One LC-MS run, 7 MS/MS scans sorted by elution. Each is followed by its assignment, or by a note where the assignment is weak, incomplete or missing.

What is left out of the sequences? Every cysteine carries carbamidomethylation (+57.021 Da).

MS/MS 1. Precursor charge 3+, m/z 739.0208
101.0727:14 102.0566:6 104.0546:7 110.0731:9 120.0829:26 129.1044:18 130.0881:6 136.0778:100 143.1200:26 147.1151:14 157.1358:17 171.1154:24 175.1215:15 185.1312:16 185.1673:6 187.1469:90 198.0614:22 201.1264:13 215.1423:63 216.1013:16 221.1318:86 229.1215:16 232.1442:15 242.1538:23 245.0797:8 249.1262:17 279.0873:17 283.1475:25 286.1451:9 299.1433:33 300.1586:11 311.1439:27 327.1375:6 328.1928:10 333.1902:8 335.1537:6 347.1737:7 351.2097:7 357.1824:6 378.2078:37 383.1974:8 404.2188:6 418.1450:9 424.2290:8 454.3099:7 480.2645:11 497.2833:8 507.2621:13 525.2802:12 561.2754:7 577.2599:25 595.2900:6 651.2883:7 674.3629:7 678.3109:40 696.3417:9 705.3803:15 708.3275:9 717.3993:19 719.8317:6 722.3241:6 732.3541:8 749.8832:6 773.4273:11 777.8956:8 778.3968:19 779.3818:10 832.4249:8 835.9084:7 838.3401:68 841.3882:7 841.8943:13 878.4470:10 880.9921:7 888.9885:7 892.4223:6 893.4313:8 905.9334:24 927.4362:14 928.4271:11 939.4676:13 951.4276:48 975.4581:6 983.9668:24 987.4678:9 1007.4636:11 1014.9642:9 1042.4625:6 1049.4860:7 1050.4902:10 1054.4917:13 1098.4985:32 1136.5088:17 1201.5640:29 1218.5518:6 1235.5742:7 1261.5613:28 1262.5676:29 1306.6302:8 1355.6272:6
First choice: TFNGIMITASHNPSDYN[Deamidated]GFK (25%); or TFNGIMITASHN[Deamidated]PSDYNGFK (20%); or something unlisted (55%)
Peak assignments under the best match: 147.1151 y1 +K, 351.2097 y3 +GF, 928.4271 y8, 1042.4625 y9 +N, 719.8317 y13(2+), 841.8943 y15(2+) +MI, 983.9668 y18(2+) +NGI, 249.1262 b2 +TF, 878.4470 b8, 129.1044 y1-H2O, 130.0881 y1-NH3, 975.4581 y18-NH3(2+), 221.1318 a2, 104.0546 imm. M, 110.0731 imm. H, 120.0829 imm. F, 136.0778 imm. Y

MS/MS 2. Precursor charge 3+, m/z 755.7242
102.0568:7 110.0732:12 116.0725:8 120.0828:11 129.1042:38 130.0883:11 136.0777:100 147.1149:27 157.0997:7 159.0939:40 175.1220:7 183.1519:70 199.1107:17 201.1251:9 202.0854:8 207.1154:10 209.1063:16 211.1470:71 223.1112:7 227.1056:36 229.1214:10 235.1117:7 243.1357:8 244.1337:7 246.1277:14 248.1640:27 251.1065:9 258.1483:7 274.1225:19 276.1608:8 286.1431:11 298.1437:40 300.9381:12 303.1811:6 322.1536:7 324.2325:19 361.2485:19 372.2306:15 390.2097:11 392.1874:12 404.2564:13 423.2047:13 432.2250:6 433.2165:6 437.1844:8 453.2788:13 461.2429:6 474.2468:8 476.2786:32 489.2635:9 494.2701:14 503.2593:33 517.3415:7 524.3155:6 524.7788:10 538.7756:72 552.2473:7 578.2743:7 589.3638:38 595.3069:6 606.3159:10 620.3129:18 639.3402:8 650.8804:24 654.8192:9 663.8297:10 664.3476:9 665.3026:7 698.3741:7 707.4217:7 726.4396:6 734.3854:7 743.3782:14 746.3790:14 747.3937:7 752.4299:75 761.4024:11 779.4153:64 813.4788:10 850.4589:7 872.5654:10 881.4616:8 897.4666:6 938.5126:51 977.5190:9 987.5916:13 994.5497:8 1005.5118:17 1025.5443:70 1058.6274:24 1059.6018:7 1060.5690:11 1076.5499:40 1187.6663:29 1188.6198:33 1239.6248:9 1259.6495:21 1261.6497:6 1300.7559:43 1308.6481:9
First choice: VKEHGLDPEAYSWYLDITK as its M+1 isotope (99%)
Peak assignments: 147.1149 y1 +K, 248.1640 y2 +T, 361.2485 y3 +I, 476.2786 y4 +D, 589.3638 y5 +L, 752.4299 y6 +Y, 938.5126 y7 +W, 1025.5443 y8 +S, 1188.6198 y9 +Y, 1259.6495 y10 +A, 743.3782 y12(2+) +PE, 779.4153 b7, 390.2097 b7(2+), 1005.5118 b9 +PE, 503.2593 b9(2+), 1076.5499 b10 +A, 538.7756 b10(2+), 1239.6248 b11 +Y, 620.3129 b11(2+), 663.8297 b12(2+) +S, 129.1042 y1-H2O, 130.0883 y1-NH3, 116.0725 y2-NH3(2+), 461.2429 y7-NH3(2+), 211.1470 b2-NH3, 761.4024 b7-H2O, 1308.6481 b12-H2O, 654.8192 b12-H2O(2+), 977.5190 a9, 199.1107 int PE-CO, 201.1251 int LD-CO, 207.1154 int AY-CO, 223.1112 int YS-CO, 227.1056 int PE, 229.1214 int LD, 235.1117 int AY, 246.1277 int SW-CO, 251.1065 int YS, 258.1483 int KE, 274.1225 int SW, 286.1431 int GLD, 298.1437 int PEA, 392.1874 int YLD, 423.2047 int HGLD, 102.0568 imm. E, 110.0732 imm. H, 136.0777 imm. Y, 159.0939 imm. W

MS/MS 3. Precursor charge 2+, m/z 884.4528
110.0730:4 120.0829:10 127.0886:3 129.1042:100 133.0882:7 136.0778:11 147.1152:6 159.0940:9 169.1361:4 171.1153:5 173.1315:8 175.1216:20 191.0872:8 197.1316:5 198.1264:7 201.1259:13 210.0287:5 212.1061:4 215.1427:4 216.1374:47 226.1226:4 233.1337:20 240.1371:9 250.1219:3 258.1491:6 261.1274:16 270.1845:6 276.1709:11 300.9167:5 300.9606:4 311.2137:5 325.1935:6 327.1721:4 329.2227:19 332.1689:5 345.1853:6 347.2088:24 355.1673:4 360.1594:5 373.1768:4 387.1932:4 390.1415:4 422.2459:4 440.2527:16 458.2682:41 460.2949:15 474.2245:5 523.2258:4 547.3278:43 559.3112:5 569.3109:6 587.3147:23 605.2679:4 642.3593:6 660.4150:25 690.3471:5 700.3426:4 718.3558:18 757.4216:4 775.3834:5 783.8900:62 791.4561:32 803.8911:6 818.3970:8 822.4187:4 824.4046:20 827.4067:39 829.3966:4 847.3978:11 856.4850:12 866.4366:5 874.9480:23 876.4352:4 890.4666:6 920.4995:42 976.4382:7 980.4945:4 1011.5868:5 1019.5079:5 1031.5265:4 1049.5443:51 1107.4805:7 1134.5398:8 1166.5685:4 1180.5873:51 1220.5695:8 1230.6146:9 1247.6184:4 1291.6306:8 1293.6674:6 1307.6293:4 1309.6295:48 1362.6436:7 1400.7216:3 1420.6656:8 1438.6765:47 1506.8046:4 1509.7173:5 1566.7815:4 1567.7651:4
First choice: ISKEEMEEMLSLATR as its M+1 isotope (99%)
Peak assignments: 175.1216 y1 +R, 276.1709 y2 +T, 347.2088 y3 +A, 460.2949 y4 +L, 547.3278 y5 +S, 660.4150 y6 +L, 791.4561 y7 +M, 920.4995 y8 +E, 1049.5443 y9 +E, 1180.5873 y10 +M, 1309.6295 y11 +E, 1438.6765 y12 +E, 1566.7815 y13 +K, 783.8900 y13(2+), 827.4067 y14(2+) +S, 201.1259 b2 +IS, 329.2227 b3 +K, 458.2682 b4 +E, 587.3147 b5 +E, 718.3558 b6 +M, 847.3978 b7 +E, 976.4382 b8 +E, 1107.4805 b9 +M, 1220.5695 b10 +L, 1031.5265 y9-H2O, 1291.6306 y11-H2O, 775.3834 y13-NH3(2+), 818.3970 y14-H2O(2+), 311.2137 b3-H2O, 440.2527 b4-H2O, 700.3426 b6-H2O, 173.1315 a2, 874.9480 prec-H2O(2+), 198.1264 int SK-H2O, 216.1374 int SK, 240.1371 int KE-H2O, 258.1491 int KE, 332.1689 int MLS, 387.1932 int KEE, 390.1415 int EEM, 474.2245 int SKEE

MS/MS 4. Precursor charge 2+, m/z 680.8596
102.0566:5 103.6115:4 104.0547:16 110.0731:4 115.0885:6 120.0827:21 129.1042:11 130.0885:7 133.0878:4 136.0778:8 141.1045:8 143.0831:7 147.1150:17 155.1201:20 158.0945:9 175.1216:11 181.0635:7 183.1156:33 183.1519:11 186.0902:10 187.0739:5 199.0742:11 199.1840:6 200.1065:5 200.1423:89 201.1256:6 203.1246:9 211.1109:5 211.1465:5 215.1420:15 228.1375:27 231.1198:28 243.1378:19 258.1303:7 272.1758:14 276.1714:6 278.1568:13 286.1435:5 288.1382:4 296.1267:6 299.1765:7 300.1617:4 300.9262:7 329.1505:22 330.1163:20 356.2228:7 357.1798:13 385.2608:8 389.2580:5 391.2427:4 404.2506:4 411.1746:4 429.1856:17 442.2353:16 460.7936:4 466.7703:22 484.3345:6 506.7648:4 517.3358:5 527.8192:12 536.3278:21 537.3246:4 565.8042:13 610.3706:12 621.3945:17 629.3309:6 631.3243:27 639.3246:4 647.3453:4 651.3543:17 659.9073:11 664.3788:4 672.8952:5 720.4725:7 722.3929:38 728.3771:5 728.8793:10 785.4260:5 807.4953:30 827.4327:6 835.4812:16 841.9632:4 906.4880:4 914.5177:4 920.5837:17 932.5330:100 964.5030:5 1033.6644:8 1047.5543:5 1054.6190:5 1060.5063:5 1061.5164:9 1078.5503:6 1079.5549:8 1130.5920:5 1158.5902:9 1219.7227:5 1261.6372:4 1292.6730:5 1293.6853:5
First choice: VMT[Dehydrated]DPIADFLTR (80%); or VMTD[Dehydrated]PIADFLTR (5%)
Peak assignments under the best match: 175.1216 y1 +R, 276.1714 y2 +T, 389.2580 y3 +L, 536.3278 y4 +F, 651.3543 y5 +D, 722.3929 y6 +A, 835.4812 y7 +I, 932.5330 y8 +P, 466.7703 y8(2+), 1047.5543 y9 +D, 1130.5920 y10 +T[Dehydrated], 565.8042 y10(2+), 1261.6372 y11 +M, 631.3243 y11(2+), 231.1198 b2 +VM, 429.1856 b4 +T[Dehydrated]D, 639.3246 b6 +PI, 158.0945 y1-NH3, 914.5177 y8-H2O, 411.1746 b4-H2O, 203.1246 a2, 296.1267 int T[Dehydrated]DP, 300.1617 int IAD, 330.1163 int MT[Dehydrated]D, 104.0547 imm. M, 120.0827 imm. F

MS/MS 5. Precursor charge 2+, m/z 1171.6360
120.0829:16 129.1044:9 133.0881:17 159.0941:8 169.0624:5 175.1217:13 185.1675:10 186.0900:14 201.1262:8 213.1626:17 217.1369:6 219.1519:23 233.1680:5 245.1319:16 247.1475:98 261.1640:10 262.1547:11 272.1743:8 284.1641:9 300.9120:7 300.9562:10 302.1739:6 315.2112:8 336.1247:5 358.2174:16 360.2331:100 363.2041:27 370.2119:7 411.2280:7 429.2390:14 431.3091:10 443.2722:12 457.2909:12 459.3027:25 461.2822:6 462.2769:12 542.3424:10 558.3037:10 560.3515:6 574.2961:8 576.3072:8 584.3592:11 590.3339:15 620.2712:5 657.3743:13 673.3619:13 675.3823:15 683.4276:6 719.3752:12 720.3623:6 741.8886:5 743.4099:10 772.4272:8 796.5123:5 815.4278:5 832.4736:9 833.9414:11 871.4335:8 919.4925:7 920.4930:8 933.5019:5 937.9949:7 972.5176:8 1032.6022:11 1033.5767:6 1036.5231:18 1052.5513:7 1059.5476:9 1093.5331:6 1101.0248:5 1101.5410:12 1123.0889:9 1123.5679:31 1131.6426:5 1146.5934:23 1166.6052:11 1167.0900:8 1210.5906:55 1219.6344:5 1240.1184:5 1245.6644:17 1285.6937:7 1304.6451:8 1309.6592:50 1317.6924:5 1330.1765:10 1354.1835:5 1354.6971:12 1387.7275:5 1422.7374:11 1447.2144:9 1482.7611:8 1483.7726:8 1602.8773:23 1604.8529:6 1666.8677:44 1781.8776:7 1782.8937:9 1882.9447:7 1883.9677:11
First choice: VFIVTDPFIVSSGM[Oxidation]IEQVTSR as its M+1 isotope (99%)
Peak assignments: 175.1217 y1 +R, 262.1547 y2 +S, 363.2041 y3 +T, 462.2769 y4 +V, 590.3339 y5 +Q, 719.3752 y6 +E, 1036.5231 y9 +GM[Oxidation]I, 1210.5906 y11 +SS, 1309.6592 y12 +V, 1422.7374 y13 +I, 1666.8677 y15 +PF, 833.9414 y15(2+), 1882.9447 y17 +TD, 247.1475 b2 +VF, 360.2331 b3 +I, 459.3027 b4 +V, 560.3515 b5 +T, 675.3823 b6 +D, 772.4272 b7 +P, 972.5176 y9-CH4SO, 1146.5934 y11-CH4SO, 1245.6644 y12-CH4SO, 1602.8773 y15-CH4SO, 542.3424 b5-H2O, 657.3743 b6-H2O, 1604.8529 b15-H2O, 219.1519 a2, 431.3091 a4, 185.1675 int IV-CO, 201.1262 int VT, 213.1626 int IV, 217.1369 int PF-CO, 233.1680 int FI-CO, 245.1319 int PF, 261.1640 int FI, 358.2174 int PFI, 429.2390 int IVTD, 461.2822 int FIVT, 120.0829 imm. F

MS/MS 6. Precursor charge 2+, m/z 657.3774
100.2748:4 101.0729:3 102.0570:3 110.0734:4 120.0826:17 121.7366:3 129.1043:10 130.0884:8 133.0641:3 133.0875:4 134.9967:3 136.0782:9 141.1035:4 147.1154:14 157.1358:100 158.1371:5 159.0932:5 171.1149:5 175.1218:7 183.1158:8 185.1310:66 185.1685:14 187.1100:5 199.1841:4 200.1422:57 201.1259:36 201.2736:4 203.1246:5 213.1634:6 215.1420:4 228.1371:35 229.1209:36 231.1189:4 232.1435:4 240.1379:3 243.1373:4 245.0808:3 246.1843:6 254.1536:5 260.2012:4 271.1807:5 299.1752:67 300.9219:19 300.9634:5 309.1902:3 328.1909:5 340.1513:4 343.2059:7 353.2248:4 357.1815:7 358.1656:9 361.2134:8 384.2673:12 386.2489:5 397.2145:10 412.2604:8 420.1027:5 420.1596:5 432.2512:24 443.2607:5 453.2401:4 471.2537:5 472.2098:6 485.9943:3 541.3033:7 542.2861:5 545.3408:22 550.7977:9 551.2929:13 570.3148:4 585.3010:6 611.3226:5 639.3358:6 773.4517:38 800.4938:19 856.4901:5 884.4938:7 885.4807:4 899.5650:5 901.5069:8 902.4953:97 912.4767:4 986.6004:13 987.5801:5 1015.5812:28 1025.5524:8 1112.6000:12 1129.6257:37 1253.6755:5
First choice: ALNIEDIIAS[Formyl]VK (90%)
Peak assignments: 147.1154 y1 +K, 246.1843 y2 +V, 361.2134 y3 +S[Formyl], 432.2512 y4 +A, 545.3408 y5 +I, 773.4517 y7 +DI, 902.4953 y8 +E, 1015.5812 y9 +I, 1129.6257 y10 +N, 185.1310 b2 +AL, 299.1752 b3 +N, 412.2604 b4 +I, 541.3033 b5 +E, 129.1043 y1-H2O, 130.0884 y1-NH3, 343.2059 y3-H2O, 1112.6000 y10-NH3, 157.1358 a2, 271.1807 a3, 384.2673 a4, 200.1422 int LN-CO, 201.1259 int DI-CO, 215.1420 int IE-CO, 228.1371 int LN, 229.1209 int DI, 243.1373 int IE, 245.0808 int ED, 357.1815 int NIE, 358.1656 int IED, 471.2537 int IEDI, 472.2098 int NIED, 102.0570 imm. E, 158.1371 a2+i

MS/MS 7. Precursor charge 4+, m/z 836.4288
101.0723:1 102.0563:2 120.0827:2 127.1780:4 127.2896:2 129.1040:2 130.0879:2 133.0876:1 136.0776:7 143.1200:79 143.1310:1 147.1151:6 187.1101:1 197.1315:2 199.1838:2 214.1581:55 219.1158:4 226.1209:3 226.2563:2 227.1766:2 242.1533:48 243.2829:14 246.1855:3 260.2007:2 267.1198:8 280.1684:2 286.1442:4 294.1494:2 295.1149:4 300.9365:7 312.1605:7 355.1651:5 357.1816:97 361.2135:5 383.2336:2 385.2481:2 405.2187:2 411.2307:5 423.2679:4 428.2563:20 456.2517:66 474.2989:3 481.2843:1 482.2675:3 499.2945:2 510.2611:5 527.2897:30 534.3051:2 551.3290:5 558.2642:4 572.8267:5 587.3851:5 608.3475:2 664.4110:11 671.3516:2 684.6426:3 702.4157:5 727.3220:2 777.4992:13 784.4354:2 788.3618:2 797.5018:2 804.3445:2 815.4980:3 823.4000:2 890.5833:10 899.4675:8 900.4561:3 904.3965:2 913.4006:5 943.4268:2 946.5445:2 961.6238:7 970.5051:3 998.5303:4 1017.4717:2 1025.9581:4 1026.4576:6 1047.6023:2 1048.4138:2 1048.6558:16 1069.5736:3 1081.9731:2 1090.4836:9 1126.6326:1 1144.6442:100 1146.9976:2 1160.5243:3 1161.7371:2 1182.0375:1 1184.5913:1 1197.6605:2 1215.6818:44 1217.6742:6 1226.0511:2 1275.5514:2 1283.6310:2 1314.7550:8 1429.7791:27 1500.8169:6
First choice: YMGTDHVENIDGKDYSPQEISAIILQYLK as its M+2 isotope (90%)
Peak assignments: 147.1151 y1 +K, 260.2007 y2 +L, 423.2679 y3 +Y, 551.3290 y4 +Q, 664.4110 y5 +L, 777.4992 y6 +I, 890.5833 y7 +I, 961.6238 y8 +A, 1048.6558 y9 +S, 1161.7371 y10 +I, 295.1149 b2 +YM, 804.3445 b7, 1160.5243 b10 +ENI, 1275.5514 b11 +D, 788.3618 b14(2+) +GKD, 913.4006 b16(2+) +YS, 1025.9581 b18(2+) +PQ, 1090.4836 b19(2+) +E, 727.3220 b19(3+), 1226.0511 b22(2+) +ISA, 129.1040 y1-H2O, 130.0879 y1-NH3, 534.3051 y4-NH3, 904.3965 b16-H2O(2+), 1081.9731 b19-NH3(2+), 1182.0375 b21-NH3(2+), 267.1198 a2, 101.0723 imm. Q, 102.0563 imm. E, 136.0776 imm. Y, 1026.4576 b18(2+)+i

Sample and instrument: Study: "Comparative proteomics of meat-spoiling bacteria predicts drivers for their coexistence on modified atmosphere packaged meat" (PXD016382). The sample: material: bacterial cells; medium: meat simulation medium; time: exponential growth phase. The enzyme used for digestion was trypsin. Mass spectrometer Q Exactive HF-X, fragmentation HCD.